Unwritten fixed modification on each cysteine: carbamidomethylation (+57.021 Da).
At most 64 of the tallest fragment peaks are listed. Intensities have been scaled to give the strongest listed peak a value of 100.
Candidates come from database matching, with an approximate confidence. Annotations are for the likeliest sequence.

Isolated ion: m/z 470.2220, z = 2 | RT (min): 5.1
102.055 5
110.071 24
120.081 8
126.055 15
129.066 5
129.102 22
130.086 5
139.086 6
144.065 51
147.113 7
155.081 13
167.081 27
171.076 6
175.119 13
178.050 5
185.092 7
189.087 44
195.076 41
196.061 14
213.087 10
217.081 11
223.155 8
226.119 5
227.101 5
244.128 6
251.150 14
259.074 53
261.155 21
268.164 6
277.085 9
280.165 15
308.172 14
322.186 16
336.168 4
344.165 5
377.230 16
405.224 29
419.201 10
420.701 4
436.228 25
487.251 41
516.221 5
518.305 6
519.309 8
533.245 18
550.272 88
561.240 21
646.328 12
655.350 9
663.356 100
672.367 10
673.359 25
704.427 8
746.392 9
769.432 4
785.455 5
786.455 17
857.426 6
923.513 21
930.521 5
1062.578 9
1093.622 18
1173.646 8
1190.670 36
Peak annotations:
- a1, 102.055
- Imm-F, 120.081
- y1, 175.119
- b2-CH4SO, 213.087
- b2-H2O, 259.074
- b2, 277.085
- y2, 322.186
- y3-NH3, 419.201
- y3, 436.228
- y4-NH3, 533.245
- y4, 550.272
- y5-NH3, 646.328
- y5, 663.356
- y6-CH4SO, 746.392
Interpretation: EM(ox)INNFR 0.99
Mods: oxidation on M2 | Formula: C39H62N12O13S | Error: +1.5 ppm | Explained intensity: 34% | Bond coverage: 5 of 6 | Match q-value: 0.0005 | Neutral mass: 938.429 Da | Residues the ladder does not order: E1-M2

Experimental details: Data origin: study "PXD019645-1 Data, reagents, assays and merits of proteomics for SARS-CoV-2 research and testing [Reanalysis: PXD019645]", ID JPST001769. The digest was prepared with trypsin. Mass spectrometer used: Orbitrap Fusion Lumos.